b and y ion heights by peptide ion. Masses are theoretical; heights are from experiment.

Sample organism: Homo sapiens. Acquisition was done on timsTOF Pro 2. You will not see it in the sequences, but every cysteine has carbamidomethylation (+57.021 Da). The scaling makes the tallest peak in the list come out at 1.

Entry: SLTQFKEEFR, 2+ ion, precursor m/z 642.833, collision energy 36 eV
-----
• 322.1874;0.878 y2
• 451.2299;1.000 y3
• 580.2725;0.954 y4
• 708.3675;0.664 y5
• 834.4356;0.275 b7
• 983.4945;0.382 y7
• 1084.5422;0.229 y8
• 1110.5466;0.450 b9
-----

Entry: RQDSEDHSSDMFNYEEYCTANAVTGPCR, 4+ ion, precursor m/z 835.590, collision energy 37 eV
-----
• 335.1496;0.175 y2
• 345.1736;0.349 y6^2
• 432.2024;0.233 y3
• 437.7136;0.298 y8^2
• 478.1968;0.702 b8^2
• 489.2238;0.634 y4
• 523.7560;0.134 y10^2
• 579.2263;0.267 b10^2
• 590.2715;1.000 y5
• 603.7714;0.466 y11^2
• 616.2686;0.144 b5
• 644.7466;0.322 b11^2
• 689.3399;0.859 y6
• 718.2808;0.336 b12^2
• 731.2955;0.188 b6
• 760.3770;0.873 y7
• 775.3022;0.589 b13^2
• 814.3456;0.336 y14^2
• 856.8339;0.503 b14^2
• 868.3544;0.216 b7
• 874.4200;0.284 y8
• 921.3552;0.390 b15^2
• 945.4571;0.394 y9
• 955.3864;0.346 b8
• 985.8765;0.918 b16^2
• 1042.4185;0.079 b9
• 1046.5048;0.161 y10
• 1067.4082;0.682 b17^2
• 1147.4235;0.346 b18^2
• 1197.9474;0.236 b19^2
• 1206.5354;0.103 y11
• 1233.4659;0.360 b20^2
• 1288.4858;0.137 b11
• 1290.4873;0.182 b21^2
• 1326.0059;0.264 b22^2
• 1375.5402;0.260 b23^2
• 1498.6414;0.031 y13
-----

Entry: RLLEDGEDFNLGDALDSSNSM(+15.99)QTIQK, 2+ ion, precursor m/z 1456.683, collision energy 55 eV
-----
• 489.3031;0.540 y4
• 617.3617;0.434 y5
• 627.3461;0.522 b5
• 764.3971;0.717 y6
• 928.4371;0.089 b8
• 1139.5361;1.000 y10
• 1658.8020;0.080 b15
-----

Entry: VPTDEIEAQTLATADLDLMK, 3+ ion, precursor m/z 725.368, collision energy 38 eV
-----
• 542.2457;0.147 b5
• 619.3484;0.809 y5
• 655.3297;0.853 b6
• 734.3753;1.000 y6
• 784.3723;0.735 b7
• 906.4601;0.618 y8
• 977.4972;0.985 y9
• 983.4680;0.603 b9
• 1191.6289;0.323 y11
-----

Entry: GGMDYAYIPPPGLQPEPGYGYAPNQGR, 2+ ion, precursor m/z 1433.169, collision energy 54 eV
-----
• 595.2181;0.531 b6
• 642.3318;0.745 y6
• 758.2814;0.908 b7
• 871.3655;0.714 b8
• 968.4182;1.000 b9
• 1025.4800;0.092 y9
• 1332.6293;0.377 b13
• 1646.7921;0.623 y15
-----

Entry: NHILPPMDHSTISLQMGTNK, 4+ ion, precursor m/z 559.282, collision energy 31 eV
-----
• 365.1932;0.279 b3
• 419.2249;0.400 y4
• 478.2773;0.914 b4
• 550.2654;1.000 y5
• 622.2980;0.943 b11^2
• 678.3239;0.622 y6
• 878.4400;0.300 y8
• 918.4502;0.471 b8
-----

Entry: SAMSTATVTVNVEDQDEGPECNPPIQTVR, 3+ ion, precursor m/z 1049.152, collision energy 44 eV
-----
• 478.1966;0.812 b5
• 503.2936;0.459 y4
• 549.2337;0.795 b6
• 650.2814;0.574 b7
• 684.3405;0.902 y12^2
• 749.3498;0.533 b8
• 806.3752;0.680 y14^2
• 810.4832;0.631 y7
• 850.3975;0.623 b9
• 924.5261;1.000 y8
• 1148.5292;0.394 y20^2
• 1162.5773;0.779 b12
• 1291.6199;0.467 b13
• 1310.6521;0.688 y11
• 1334.6296;0.902 y24^2
-----

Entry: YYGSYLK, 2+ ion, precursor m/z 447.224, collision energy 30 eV
-----
• 260.1969;0.345 y2
• 384.1554;0.416 b3
• 423.2602;0.376 y3
• 471.1874;0.388 b4
• 510.2922;0.212 y4
• 567.3137;1.000 y5
• 730.3770;0.502 y6
-----

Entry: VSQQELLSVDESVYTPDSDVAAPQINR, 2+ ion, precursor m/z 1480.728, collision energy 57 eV
-----
• 627.3573;0.595 y5
• 685.3515;0.810 b6
• 769.4315;0.797 y7
• 798.4356;1.000 b7
• 1070.5588;0.772 y10
• 1099.5630;0.874 b10
• 1282.6385;0.747 y12
-----

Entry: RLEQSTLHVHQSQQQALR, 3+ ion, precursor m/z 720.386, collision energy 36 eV
-----
• 548.2863;0.901 y9^2
• 715.3734;1.000 b6
• 743.4159;0.111 y6
• 828.4574;0.506 b7
• 830.4479;0.580 y7
• 958.5065;0.617 y8
• 1064.5847;0.667 b9
• 1095.5654;0.111 y9
-----

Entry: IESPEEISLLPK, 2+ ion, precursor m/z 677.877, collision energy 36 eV
-----
• 243.1339;0.562 b2
• 330.1660;1.000 b3
• 427.2187;0.660 b4
• 470.3337;0.529 y4
• 556.2613;0.954 b5
• 557.3657;0.327 y5
• 670.4498;0.412 y6
• 685.3039;0.333 b6
• 799.4924;0.621 y7
• 885.4200;0.118 b8
• 928.5350;0.797 y8
• 998.5041;0.575 b9
• 1025.5878;0.425 y9
• 1111.5881;0.242 b10
• 1112.6198;0.340 y10
• 1208.6409;0.536 b11
• 1241.6624;0.425 y11
-----

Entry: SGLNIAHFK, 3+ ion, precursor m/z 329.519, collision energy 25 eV
-----
• 294.1812;0.378 y2
• 431.2401;0.239 y3
• 502.2773;0.287 y4
• 615.3613;0.110 y5
• 729.4042;1.000 y6
-----

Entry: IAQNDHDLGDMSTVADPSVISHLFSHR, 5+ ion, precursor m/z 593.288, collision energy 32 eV
-----
• 312.1779;0.173 y2
• 313.1870;0.186 b3
• 398.7143;0.348 y6^2
• 399.2099;0.194 y3
• 427.2299;0.594 b4
• 442.2303;0.262 y7^2
• 454.2170;0.385 b8^2
• 482.7278;0.209 b9^2
• 498.7723;0.199 y8^2
• 540.2413;1.000 b10^2
• 546.2783;0.275 y4
• 548.3065;0.317 y9^2
• 591.8226;0.335 y10^2
• 605.7615;0.212 b11^2
• 640.3489;0.783 y11^2
• 649.2775;0.191 b12^2
• 659.3624;0.345 y5
• 679.3158;0.228 b6
• 697.8624;0.395 y12^2
• 699.8013;0.243 b13^2
• 733.3810;0.406 y13^2
• 782.9152;0.223 y14^2
• 794.3428;0.359 b7
• 796.4213;0.327 y6
• 833.4390;0.228 y15^2
• 876.9550;0.181 y16^2
• 883.4533;0.458 y7
• 907.4268;0.084 b8
• 942.4753;0.160 y17^2
• 964.4483;0.162 b9
• 996.5374;0.717 y8
• 1079.4752;0.317 b10
• 1095.6058;0.196 y9
• 1182.6378;0.165 y10
• 1210.5157;0.186 b11
• 1279.6906;0.047 y11
• 1297.5477;0.165 b12
-----